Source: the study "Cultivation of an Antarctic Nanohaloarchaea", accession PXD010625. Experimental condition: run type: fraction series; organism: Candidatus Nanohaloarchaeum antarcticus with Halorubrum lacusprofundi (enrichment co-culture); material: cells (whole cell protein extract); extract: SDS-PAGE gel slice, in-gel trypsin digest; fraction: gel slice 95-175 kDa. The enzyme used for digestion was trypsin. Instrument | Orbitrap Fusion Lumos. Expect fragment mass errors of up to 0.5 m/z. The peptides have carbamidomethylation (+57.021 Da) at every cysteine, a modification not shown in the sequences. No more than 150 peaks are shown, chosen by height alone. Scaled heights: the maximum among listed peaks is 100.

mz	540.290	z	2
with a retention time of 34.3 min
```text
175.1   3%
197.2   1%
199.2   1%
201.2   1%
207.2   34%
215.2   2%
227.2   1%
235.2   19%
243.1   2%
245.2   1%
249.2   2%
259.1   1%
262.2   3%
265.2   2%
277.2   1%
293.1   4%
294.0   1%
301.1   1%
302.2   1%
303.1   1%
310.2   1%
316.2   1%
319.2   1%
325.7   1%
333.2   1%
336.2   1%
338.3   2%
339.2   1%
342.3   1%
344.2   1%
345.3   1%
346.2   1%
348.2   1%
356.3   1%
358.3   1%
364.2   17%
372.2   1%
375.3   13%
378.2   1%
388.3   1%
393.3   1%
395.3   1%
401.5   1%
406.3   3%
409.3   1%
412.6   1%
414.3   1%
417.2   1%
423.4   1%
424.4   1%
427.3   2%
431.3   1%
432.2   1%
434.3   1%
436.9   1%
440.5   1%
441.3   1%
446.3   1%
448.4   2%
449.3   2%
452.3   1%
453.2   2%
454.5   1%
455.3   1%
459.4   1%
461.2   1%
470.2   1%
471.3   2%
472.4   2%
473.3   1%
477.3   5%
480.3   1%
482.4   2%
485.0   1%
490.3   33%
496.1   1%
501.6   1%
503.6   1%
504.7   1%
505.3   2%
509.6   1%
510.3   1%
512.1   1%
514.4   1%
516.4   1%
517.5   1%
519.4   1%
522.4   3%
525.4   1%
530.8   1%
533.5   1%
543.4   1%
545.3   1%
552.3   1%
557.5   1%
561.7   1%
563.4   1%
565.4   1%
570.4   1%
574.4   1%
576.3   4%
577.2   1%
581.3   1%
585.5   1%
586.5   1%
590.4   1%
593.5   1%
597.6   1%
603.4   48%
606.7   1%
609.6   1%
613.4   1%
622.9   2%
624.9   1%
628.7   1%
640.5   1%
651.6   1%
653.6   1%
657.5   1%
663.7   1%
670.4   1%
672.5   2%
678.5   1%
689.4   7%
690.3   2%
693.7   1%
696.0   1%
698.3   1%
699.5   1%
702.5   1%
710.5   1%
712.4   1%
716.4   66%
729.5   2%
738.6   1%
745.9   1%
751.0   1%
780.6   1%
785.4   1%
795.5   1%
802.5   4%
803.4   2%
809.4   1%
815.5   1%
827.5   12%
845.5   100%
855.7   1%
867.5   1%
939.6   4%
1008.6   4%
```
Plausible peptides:
#1 AYELLDLSR: 0.99
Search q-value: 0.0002 | Measured neutral mass: 1078.565 Da
Interpreted peaks:
- y1, 175.1
- a2, 207.2
- b2, 235.2
- y2, 262.2
- b3, 364.2
- y3, 375.3
- a4, 449.3
- b4, 477.3
- y4, 490.3
- y5, 603.4
- y6, 716.4
- y7-18, 827.5
- y7, 845.5
- y8, 1008.6